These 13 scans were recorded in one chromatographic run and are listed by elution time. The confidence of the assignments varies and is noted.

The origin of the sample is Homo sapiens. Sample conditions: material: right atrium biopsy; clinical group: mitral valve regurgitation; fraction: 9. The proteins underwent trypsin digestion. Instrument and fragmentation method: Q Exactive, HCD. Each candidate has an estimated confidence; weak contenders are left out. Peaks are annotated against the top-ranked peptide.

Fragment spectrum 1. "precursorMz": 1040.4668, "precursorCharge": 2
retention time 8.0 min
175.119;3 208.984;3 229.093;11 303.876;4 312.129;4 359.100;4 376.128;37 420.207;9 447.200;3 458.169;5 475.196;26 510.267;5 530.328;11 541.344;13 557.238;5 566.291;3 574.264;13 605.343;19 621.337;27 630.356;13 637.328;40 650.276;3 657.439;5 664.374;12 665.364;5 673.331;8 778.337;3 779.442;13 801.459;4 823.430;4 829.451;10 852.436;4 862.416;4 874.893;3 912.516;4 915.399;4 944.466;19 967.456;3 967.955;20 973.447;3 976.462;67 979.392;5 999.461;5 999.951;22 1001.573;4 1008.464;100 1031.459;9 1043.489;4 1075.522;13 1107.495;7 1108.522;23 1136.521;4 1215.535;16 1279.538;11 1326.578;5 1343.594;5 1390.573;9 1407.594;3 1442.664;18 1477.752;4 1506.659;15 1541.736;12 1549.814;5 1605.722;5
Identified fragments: 1008.464 is precursor-CH4SO²⁺, 376.128 is b3, 475.196 is b4, 1506.659 is y13, 574.264 is b5, 229.093 is b2, 1279.538 is y11, 1031.459 is precursor-H2O²⁺, 1390.573 is y12-NH3, 420.207 is y4, 673.331 is b6, 1107.495 is y9, 557.238 is b5-NH3, 979.392 is y8, 1605.722 is y14, 458.169 is b4-NH3, 510.267 is b5-CH4SO, 312.129 is b3-CH4SO, 359.100 is b3-NH3, 1407.594 is y12, 973.447 is b9, 447.200 is a4
Best candidate: NNM(ox)VVVQGDKHQM(diox)MSEGK
Assignment confidence: 50%
Other possibilities: NNM(ox)VVVQGDKHQMM(diox)SEGK (35%)
The doubt is over which residue is modified.

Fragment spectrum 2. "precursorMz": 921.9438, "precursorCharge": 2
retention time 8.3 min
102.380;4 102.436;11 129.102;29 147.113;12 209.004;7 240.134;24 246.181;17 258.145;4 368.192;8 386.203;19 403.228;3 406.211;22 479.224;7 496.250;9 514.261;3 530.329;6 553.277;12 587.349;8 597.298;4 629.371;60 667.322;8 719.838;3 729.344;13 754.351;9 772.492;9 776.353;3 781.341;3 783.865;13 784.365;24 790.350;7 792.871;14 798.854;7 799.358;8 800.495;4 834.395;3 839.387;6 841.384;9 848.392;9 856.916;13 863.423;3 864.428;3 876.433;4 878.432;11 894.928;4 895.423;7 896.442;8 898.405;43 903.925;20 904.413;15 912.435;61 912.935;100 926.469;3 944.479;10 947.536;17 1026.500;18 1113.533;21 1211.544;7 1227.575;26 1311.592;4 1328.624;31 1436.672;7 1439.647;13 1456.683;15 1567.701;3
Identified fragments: 912.935 is precursor-NH3²⁺, 912.435 is precursor-H2O²⁺, 898.405 is y8, 1328.624 is y12, 129.102 is y1-H2O, 1227.575 is y11, 784.365 is y14-NH3²⁺, 240.134 is b2-H2O, 406.211 is y3, 1113.533 is y10, 386.203 is b3, 1026.500 is y9, 246.181 is y2, 1456.683 is y13, 792.871 is y14²⁺, 856.916 is y15²⁺, 1439.647 is y13-NH3, 783.865 is y14-H2O²⁺, 729.344 is b6, 553.277 is y4, 147.113 is y1, 944.479 is b8, 496.250 is b4-H2O, 841.384 is y7, 754.351 is y6, 848.392 is b15²⁺, 368.192 is b3-H2O, 799.358 is b7-NH3, 667.322 is y5, 798.854 is b14²⁺, 1436.672 is b13, 790.350 is b14-NH3²⁺, 839.387 is b15-H2O²⁺, 597.298 is b5-H2O, 258.145 is b2, 1311.592 is y12-NH3, 514.261 is b4, 926.469 is b8-H2O, 719.838 is y13-H2O²⁺, 1567.701 is y14-NH3
Best candidate: EKQQTNSKGSSNFC(cam)VK selected as M+1
Assignment confidence: 99%
Explained intensity: 74%; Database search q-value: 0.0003

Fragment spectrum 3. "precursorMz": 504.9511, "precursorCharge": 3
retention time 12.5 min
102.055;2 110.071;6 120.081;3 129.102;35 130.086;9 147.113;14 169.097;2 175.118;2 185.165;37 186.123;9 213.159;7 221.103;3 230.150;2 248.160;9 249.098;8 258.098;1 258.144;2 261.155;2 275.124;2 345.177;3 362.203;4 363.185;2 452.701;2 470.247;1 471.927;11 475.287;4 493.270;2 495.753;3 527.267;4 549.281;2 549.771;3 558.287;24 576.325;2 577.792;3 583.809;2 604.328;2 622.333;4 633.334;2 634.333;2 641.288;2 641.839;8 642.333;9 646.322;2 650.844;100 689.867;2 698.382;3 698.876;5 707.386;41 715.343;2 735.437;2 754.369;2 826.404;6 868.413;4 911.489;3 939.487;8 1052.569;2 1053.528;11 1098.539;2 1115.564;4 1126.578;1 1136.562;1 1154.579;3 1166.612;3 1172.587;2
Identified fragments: 650.844 is y11²⁺, 707.386 is y12²⁺, 185.165 is a2, 129.102 is y1-H2O, 558.287 is y9²⁺, 147.113 is y1, 471.927 is y12³⁺, 186.123 is int. GK, 642.333 is y11-NH3²⁺, 248.160 is y2, 130.086 is y1-NH3, 641.839 is y11-H2O²⁺, 213.159 is b2, 698.876 is y12-NH3²⁺, 475.287 is y4, 362.203 is y3, 622.333 is y10²⁺, 1115.564 is y9, 549.771 is y9-NH3²⁺, 698.382 is y12-H2O²⁺, 345.177 is y3-NH3, 230.150 is y2-H2O, 1098.539 is y9-NH3, 549.281 is y9-H2O²⁺, 641.288 is int. PRQ(deam)EE, 754.369 is int. PRQ(deam)EEL, 604.328 is y5, 102.055 is immonium E, 576.325 is b10²⁺
Best candidate: VLGKPRQ(deam)EELNTK
Assignment confidence: 95%
Explained intensity: 78%; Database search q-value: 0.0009

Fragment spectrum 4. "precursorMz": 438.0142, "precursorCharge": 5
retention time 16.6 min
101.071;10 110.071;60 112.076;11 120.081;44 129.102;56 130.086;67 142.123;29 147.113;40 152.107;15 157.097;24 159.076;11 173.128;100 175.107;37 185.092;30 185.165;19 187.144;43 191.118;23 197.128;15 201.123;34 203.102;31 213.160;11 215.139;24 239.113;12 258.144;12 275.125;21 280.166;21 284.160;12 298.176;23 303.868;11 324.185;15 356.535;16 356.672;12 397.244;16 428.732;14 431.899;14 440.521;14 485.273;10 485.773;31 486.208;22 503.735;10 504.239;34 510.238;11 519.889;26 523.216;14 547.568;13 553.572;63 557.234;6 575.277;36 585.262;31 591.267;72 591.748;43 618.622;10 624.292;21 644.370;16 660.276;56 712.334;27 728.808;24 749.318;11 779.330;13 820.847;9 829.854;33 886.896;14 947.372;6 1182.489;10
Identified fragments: 173.128 is int. TV-CO, 591.267 is y15³⁺, 130.086 is y1-NH3, 553.572 is y14³⁺, 110.071 is immonium H, 129.102 is y1-H2O, 660.276 is y11²⁺, 187.144 is a2, 591.748 is y10²⁺, 147.113 is y1, 175.107 is int. TT-CO, 575.277 is y6, 504.239 is y5, 201.123 is int. TV, 829.854 is y14²⁺, 203.102 is int. TT, 185.092 is int. TT-H2O, 712.334 is y7, 519.889 is y13³⁺, 215.139 is b2, 728.808 is y12²⁺, 298.176 is b3-H2O, 486.208 is y12³⁺, 624.292 is y16³⁺, 275.125 is int. HH, 185.165 is int. VL-CO, 397.244 is b4-H2O, 197.128 is b2-H2O, 440.521 is y11³⁺, 523.216 is y9²⁺, 779.330 is y13²⁺, 239.113 is int. TH, 258.144 is y2-H2O, 356.672 is y7²⁺, 213.160 is int. VL, 1182.489 is y10, 820.847 is y14-H2O²⁺
Best candidate: LTTVLTTHHHW(diox)DHAGGNEK
Assignment confidence: 85%
Explained intensity: 73%; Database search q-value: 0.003

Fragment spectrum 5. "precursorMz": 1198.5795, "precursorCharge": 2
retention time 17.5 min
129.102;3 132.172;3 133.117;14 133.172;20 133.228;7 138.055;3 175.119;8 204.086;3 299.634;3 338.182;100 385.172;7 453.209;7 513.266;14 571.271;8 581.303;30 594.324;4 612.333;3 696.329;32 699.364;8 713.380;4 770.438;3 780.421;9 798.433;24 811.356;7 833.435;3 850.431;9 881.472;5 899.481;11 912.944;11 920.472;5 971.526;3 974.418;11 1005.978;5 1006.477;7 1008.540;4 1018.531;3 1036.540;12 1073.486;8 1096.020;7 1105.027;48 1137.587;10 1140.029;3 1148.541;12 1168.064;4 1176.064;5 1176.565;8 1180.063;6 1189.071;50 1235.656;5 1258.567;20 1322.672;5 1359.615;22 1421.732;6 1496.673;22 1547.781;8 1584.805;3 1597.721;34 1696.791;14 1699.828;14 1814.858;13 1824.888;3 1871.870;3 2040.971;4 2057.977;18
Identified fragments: 338.182 is y2, 1189.071 is precursor-H2O²⁺, 1105.027 is y19²⁺, 1597.721 is y13, 696.329 is y5, 581.303 is y4, 798.433 is b8, 1359.615 is y11, 1496.673 is y12, 1258.567 is y10, 2057.977 is b19, 1696.791 is y14, 1699.828 is b16, 513.266 is int. PTGEK, 1814.858 is b17, 1148.541 is y20²⁺, 1036.540 is b10, 974.418 is y7, 899.481 is b9, 912.944 is y15²⁺, 1137.587 is b11, 780.421 is b8-H2O, 699.364 is b7, 571.271 is b6, 175.119 is y1, 1073.486 is y8, 1096.020 is y19-H2O²⁺, 1006.477 is y17²⁺ iso1, 453.209 is y3, 811.356 is y6, 385.172 is int. PTGE, 1421.732 is b14, 1005.978 is y17²⁺, 1322.672 is b13, 881.472 is b9-H2O, 1008.540 is a10, 1018.531 is b10-H2O, 1584.805 is b15, 1140.029 is y20-NH3²⁺, 770.438 is a8, 1824.888 is y15, 612.333 is int. PTGEKV
Best candidate: VSPTGEKVTHTGQVYDDKDYR selected as M+1
Assignment confidence: 99%
Explained intensity: 84%; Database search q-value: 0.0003

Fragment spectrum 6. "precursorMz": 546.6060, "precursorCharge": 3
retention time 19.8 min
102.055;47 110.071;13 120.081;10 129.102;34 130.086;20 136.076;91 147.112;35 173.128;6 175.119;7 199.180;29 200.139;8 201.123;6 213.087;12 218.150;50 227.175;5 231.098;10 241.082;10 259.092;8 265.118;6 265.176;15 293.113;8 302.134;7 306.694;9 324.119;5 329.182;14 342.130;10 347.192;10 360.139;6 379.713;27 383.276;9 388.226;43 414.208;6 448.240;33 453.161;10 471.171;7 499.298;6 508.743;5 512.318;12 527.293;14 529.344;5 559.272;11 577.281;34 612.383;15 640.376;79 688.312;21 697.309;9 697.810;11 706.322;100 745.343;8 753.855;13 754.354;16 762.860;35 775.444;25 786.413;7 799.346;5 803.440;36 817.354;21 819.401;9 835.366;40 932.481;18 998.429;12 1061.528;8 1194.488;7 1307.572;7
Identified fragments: 706.322 is y6, 136.076 is immonium Y, 640.376 is b5, 218.150 is y2, 102.055 is immonium E, 835.366 is y7, 803.440 is b6, 762.860 is y12²⁺, 147.112 is y1, 577.281 is y5, 129.102 is y1-H2O, 448.240 is y4, 199.180 is a2, 775.444 is a6, 817.354 is y7-H2O, 688.312 is y6-H2O, 130.086 is y1-NH3, 932.481 is b7, 754.354 is y12-NH3²⁺, 612.383 is a5, 527.293 is int. LREQ, 329.182 is y3-H2O, 753.855 is y12-H2O²⁺, 213.087 is int. ET-H2O, 998.429 is y8, 512.318 is b4, 559.272 is y5-H2O, 697.810 is y11-NH3²⁺, 231.098 is int. ET, 241.082 is int. EE-H2O, 342.130 is int. EET-H2O, 347.192 is y3, 819.401 is precursor²⁺, 383.276 is b3, 697.309 is y11-H2O²⁺, 1061.528 is b8, 293.113 is int. YE, 259.092 is int. EE, 200.139 is y2-H2O, 786.413 is b6-NH3, 302.134 is int. TEA, 201.123 is y2-NH3, 414.208 is int. REQ, 360.139 is int. EET, 265.118 is int. YE-CO, 227.175 is b2
Best candidate: LLREQYEEETEAK
Assignment confidence: 99%
Explained intensity: 84%; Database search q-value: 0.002

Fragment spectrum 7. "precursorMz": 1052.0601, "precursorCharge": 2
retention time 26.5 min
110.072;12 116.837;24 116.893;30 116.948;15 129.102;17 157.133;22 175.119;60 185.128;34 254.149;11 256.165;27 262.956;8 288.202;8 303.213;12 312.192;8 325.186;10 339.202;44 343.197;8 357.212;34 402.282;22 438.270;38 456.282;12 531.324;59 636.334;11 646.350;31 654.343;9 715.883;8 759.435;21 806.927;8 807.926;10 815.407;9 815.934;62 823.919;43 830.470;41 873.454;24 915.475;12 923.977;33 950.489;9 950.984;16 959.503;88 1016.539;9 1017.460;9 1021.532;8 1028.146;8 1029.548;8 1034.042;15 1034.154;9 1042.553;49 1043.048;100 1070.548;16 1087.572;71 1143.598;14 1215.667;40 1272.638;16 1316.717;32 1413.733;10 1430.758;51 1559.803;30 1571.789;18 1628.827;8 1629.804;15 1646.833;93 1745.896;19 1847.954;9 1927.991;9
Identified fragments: 1043.048 is precursor-NH3²⁺, 1646.833 is y14, 1087.572 is y9, 175.119 is y1, 531.324 is y4, 1430.758 is y12, 1042.553 is precursor-H2O²⁺, 339.202 is b4-H2O, 823.919 is y14²⁺, 830.470 is y7, 1215.667 is y10, 438.270 is b5-H2O, 185.128 is b2, 357.212 is b4, 923.977 is y16²⁺, 1316.717 is y11, 646.350 is y5, 1559.803 is y13, 256.165 is b3, 873.454 is y15²⁺, 157.133 is a2, 402.282 is y3, 759.435 is y6, 1745.896 is y15, 1571.789 is b15, 950.984 is y17-NH3²⁺, 1272.638 is b12, 1070.548 is y9-NH3, 1629.804 is y14-NH3, 1143.598 is b11, 456.282 is b5, 303.213 is y2, 1413.733 is y12-NH3, 654.343 is b7-H2O, 1927.991 is b18, 950.489 is y17-H2O²⁺, 815.407 is y14-NH3²⁺, 715.883 is y12²⁺, 1628.827 is y14-H2O
Best candidate: AIATVSENTKQEAIDEVKR selected as M+1
Assignment confidence: 99%
Explained intensity: 74%; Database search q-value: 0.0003

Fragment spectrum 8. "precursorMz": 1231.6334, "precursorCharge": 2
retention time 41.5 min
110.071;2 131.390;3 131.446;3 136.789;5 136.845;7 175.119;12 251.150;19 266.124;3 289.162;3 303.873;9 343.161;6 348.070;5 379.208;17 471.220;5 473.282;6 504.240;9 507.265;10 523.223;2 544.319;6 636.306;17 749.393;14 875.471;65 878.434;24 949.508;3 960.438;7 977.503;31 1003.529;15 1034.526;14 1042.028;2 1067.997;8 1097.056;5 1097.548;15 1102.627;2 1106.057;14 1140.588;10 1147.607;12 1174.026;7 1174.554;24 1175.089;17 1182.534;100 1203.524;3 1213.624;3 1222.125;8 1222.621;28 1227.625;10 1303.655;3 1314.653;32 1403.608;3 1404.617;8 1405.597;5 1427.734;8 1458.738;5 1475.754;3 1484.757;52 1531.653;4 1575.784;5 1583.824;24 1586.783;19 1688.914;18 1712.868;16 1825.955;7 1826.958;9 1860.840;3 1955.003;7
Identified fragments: 875.471 is y8, 1484.757 is y14, 1314.653 is y12, 977.503 is b8, 1222.621 is precursor-NH3²⁺, 878.434 is b7, 1583.824 is y15, 1586.783 is b14, 251.150 is b2, 636.306 is b5, 379.208 is b3, 1712.868 is y16, 1003.529 is y9, 1097.548 is y20-NH3²⁺, 749.393 is b6, 1106.057 is y20²⁺, 1034.526 is b9, 1147.607 is b10, 175.119 is y1, 1140.588 is y10, 1227.625 is y11, 507.265 is b4, 1826.958 is y17 iso1, 1222.125 is precursor-H2O²⁺, 1427.734 is y13, 1955.003 is y18, 1825.955 is y17, 544.319 is y5, 473.282 is y4, 1097.056 is y20-H2O²⁺, 1458.738 is b13, 949.508 is a8, 266.124 is int. HQ, 289.162 is y2, 1303.655 is b12-H2O, 110.071 is immonium H, 523.223 is int. HQQE, 1042.028 is y19²⁺
Best candidate: IHQQELEVGISSHQPSFAALNR selected as M+1
Assignment confidence: 99%
Explained intensity: 67%; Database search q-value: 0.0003

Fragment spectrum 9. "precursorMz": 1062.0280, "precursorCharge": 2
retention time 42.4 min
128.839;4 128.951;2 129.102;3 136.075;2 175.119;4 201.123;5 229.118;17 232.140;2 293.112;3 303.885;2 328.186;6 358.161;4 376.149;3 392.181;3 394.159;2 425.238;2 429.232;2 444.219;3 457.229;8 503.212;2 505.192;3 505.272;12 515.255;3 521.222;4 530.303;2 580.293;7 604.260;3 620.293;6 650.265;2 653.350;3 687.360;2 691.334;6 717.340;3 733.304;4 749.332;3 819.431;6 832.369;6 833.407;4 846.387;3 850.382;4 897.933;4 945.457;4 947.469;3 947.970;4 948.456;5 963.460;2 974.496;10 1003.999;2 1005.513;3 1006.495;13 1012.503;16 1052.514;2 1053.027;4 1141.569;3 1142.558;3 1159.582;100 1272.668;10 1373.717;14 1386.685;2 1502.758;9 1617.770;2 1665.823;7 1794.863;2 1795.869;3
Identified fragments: 1159.582 is y11, 229.118 is b2, 1373.717 is y13, 505.272 is y5, 1272.668 is y12, 1502.758 is b13, 457.229 is b4, 580.293 is y11²⁺, 1665.823 is y15, 328.186 is b3, 819.431 is y8, 691.334 is y7, 832.369 is b7-H2O, 620.293 is b5, 201.123 is a2, 521.222 is int. EVEY, 175.119 is y1, 947.970 is y17²⁺ iso1, 945.457 is b8-H2O, 897.933 is y16²⁺, 358.161 is int. EVE, 850.382 is b7, 833.407 is y15²⁺, 1142.558 is y11-NH3, 392.181 is int. VEY, 1141.569 is y11-H2O, 293.112 is int. EY, 1005.513 is y9, 947.469 is y17²⁺, 376.149 is int. YET-H2O, 749.332 is b6, 1795.869 is y16 iso1, 963.460 is b8, 687.360 is y13²⁺, 429.232 is a4, 1794.863 is y16, 1052.514 is precursor-H2O²⁺, 136.075 is immonium Y, 394.159 is int. YET, 1617.770 is b14
Best candidate: VEVEYETLPGWKADTTGAR selected as M+1
Assignment confidence: 99%
Explained intensity: 75%; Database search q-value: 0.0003

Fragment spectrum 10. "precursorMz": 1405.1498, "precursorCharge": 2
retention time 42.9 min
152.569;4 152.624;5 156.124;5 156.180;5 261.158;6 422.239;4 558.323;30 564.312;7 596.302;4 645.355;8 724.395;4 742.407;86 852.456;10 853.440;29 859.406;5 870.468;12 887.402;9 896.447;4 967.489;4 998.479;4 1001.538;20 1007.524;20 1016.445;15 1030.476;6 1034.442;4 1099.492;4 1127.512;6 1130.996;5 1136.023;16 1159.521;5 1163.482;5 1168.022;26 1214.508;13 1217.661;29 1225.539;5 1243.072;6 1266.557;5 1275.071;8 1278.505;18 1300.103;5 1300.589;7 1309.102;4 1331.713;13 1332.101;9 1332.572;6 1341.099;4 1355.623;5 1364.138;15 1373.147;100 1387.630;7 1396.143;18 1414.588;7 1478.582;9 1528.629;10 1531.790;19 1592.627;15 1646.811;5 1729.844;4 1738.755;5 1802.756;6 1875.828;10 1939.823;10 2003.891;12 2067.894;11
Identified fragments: 1373.147 is precursor-CH4SO²⁺, 742.407 is y7, 558.323 is y5, 1217.661 is y11, 853.440 is y8-NH3, 1168.022 is y20²⁺, 1007.524 is y9, 1531.790 is y14, 1396.143 is precursor-H2O²⁺, 1278.505 is b10, 1136.023 is y20-CH4SO²⁺, 1592.627 is b13, 1016.445 is b8, 1331.713 is y12, 1214.508 is b10-CH4SO, 870.468 is y8, 2003.891 is b17-CH4SO, 2067.894 is b17, 852.456 is y8-H2O, 1875.828 is b16-CH4SO, 1528.629 is b13-CH4SO, 1939.823 is b16, 887.402 is b7, 1332.101 is b23²⁺, 1478.582 is b12, 1275.071 is b22²⁺, 645.355 is y6, 1414.588 is b12-CH4SO, 1802.756 is b15, 261.158 is b2, 1030.476 is y18²⁺, 1266.557 is b22-NH3²⁺, 1163.482 is b9, 859.406 is a7, 1646.811 is y15, 1225.539 is y21²⁺, 1130.996 is y19-NH3²⁺, 724.395 is y7-H2O, 1034.442 is b17²⁺, 596.302 is int. PSPSLN, 1729.844 is y16-CH4SO, 998.479 is y18-CH4SO²⁺
Best candidate: FIVDGW(diox)HEM(ox)DAENPLHQPSPSLNK
Assignment confidence: 85%
Explained intensity: 82%; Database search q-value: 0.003

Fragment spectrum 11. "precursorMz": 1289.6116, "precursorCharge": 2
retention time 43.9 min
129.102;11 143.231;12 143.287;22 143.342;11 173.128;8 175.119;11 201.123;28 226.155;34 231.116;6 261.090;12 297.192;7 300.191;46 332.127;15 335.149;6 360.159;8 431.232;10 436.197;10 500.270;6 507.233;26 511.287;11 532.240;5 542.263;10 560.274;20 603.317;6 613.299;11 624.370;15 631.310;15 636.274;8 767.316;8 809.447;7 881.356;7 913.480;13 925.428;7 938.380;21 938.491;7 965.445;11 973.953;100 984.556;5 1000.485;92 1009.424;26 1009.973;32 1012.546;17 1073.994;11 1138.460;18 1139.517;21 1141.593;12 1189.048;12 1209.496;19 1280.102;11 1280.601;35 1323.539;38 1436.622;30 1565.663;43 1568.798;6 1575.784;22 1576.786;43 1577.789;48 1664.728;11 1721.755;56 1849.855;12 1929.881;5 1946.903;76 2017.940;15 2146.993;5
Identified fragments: 973.953 is y18²⁺, 1946.903 is y18, 1721.755 is y16, 300.191 is b3, 1565.663 is y14, 1323.539 is y12, 1280.601 is precursor-NH3²⁺, 226.155 is int. PK, 1436.622 is y13, 201.123 is b2, 507.233 is y4, 1009.424 is y9, 938.380 is y8, 1139.517 is y21²⁺, 560.274 is b5, 1209.496 is y11, 1138.460 is y10, 1012.546 is b10, 332.127 is int. MEA, 624.370 is int. PKGVEI, 631.310 is b6, 2017.940 is y19, 913.480 is b9, 1189.048 is y22²⁺, 261.090 is int. ME, 1849.855 is y17, 1141.593 is b11, 1664.728 is y15, 175.119 is y1, 965.445 is y18-NH3²⁺, 1073.994 is y20²⁺, 1280.102 is precursor-H2O²⁺, 511.287 is int. PKGVE, 613.299 is b6-H2O, 542.263 is b5-H2O, 431.232 is b4, 436.197 is y3, 636.274 is y5, 360.159 is int. VME, 173.128 is a2, 767.316 is y6, 881.356 is y7, 297.192 is int. APK, 925.428 is y17²⁺, 603.317 is a6, 1568.798 is b15, 335.149 is y2, 231.116 is int. VM, 2146.993 is y20, 984.556 is a10, 1929.881 is y18-NH3
Best candidate: SLVMEAPKGVEINAEAGNMEATC(cam)R selected as M+1
Assignment confidence: 99%
Explained intensity: 75%; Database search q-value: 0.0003

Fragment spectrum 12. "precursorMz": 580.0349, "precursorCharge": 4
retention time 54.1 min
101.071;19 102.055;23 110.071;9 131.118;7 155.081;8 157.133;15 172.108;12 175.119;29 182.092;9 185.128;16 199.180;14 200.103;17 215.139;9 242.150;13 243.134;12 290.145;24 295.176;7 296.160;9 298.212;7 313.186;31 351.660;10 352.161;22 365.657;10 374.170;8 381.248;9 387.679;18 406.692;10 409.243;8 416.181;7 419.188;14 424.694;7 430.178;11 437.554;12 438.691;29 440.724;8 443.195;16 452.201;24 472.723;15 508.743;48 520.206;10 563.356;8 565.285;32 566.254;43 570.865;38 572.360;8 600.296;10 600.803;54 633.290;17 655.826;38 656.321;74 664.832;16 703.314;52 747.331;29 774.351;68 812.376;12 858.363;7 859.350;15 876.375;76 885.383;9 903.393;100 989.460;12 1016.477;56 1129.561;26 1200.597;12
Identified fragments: 903.393 is y7, 876.375 is b7, 656.321 is y11-NH3²⁺, 774.351 is y6, 1016.477 is y8, 600.803 is y10²⁺, 703.314 is y5, 508.743 is y8²⁺, 566.254 is y4, 655.826 is y11-H2O²⁺, 565.285 is y9²⁺, 313.186 is int. LQA, 175.119 is y1, 438.691 is b7²⁺, 747.331 is b6, 1129.561 is y9, 290.145 is y2, 452.201 is y7²⁺, 102.055 is immonium E, 352.161 is y5²⁺, 101.071 is immonium Q, 387.679 is y6²⁺, 200.103 is int. QA, 633.290 is b5, 185.128 is int. AL, 664.832 is y11²⁺, 443.195 is y7-H2O²⁺, 157.133 is int. AL-CO, 859.350 is b7-NH3, 419.188 is y3, 242.150 is int. LQ, 812.376 is b7-CH4SO, 989.460 is b8, 243.134 is int. EL, 172.108 is int. QA-CO, 1200.597 is y10, 430.178 is b7-NH3²⁺, 365.657 is b6-NH3²⁺, 520.206 is b4, 110.071 is immonium H, 885.383 is y7-H2O, 215.139 is int. EL-CO, 374.170 is b6²⁺, 858.363 is b7-H2O, 298.212 is int. ALI
Best candidate: M(ox)EKDLNELQALIEAHFEN(deam)R
Assignment confidence: 99%
Explained intensity: 86%; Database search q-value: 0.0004

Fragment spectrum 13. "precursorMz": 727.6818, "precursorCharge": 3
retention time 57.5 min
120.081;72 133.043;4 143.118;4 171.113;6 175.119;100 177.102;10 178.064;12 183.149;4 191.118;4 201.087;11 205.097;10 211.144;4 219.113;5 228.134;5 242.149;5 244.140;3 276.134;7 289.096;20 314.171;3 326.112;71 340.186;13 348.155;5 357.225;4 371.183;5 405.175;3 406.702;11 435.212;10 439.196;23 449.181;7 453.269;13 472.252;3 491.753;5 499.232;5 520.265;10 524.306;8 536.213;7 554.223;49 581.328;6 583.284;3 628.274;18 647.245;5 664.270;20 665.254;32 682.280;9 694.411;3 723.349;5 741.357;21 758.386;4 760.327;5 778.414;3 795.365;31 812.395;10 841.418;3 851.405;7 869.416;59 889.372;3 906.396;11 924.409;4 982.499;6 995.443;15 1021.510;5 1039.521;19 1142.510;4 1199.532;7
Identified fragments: 175.119 is y1, 120.081 is immonium F, 326.112 is y2, 869.416 is b8, 554.223 is y4, 665.254 is y5-NH3, 795.365 is y6, 439.196 is y3, 741.357 is b6, 289.096 is b2, 664.270 is y5-H2O, 1039.521 is b10, 628.274 is b5, 995.443 is y8, 340.186 is int. PLE, 453.269 is int. PLEL, 906.396 is y7-H2O, 201.087 is int. AE, 812.395 is b7, 177.102 is int. GF-CO, 205.097 is int. GF, 682.280 is y5, 524.306 is int. PLELA, 851.405 is b8-H2O, 1199.532 is y10, 536.213 is y4-H2O, 276.134 is int. GFA, 171.113 is int. GL, 581.328 is int. PLELAG, 982.499 is b9, 1021.510 is b10-H2O, 348.155 is int. FAE, 228.134 is int. GLG, 723.349 is b6-H2O, 499.232 is b4, 219.113 is int. FA, 242.149 is int. LQ, 191.118 is int. FA-CO, 143.118 is int. GL-CO, 183.149 is int. PL-CO, 133.043 is a1, 924.409 is y7, 211.144 is int. PL, 1142.510 is y9, 841.418 is a8, 405.175 is int. GFAE, 314.171 is int. ELA
Best candidate: C(cam)QPLELAGLGFAELQDLC(triox)R
Assignment confidence: 90%
Explained intensity: 89%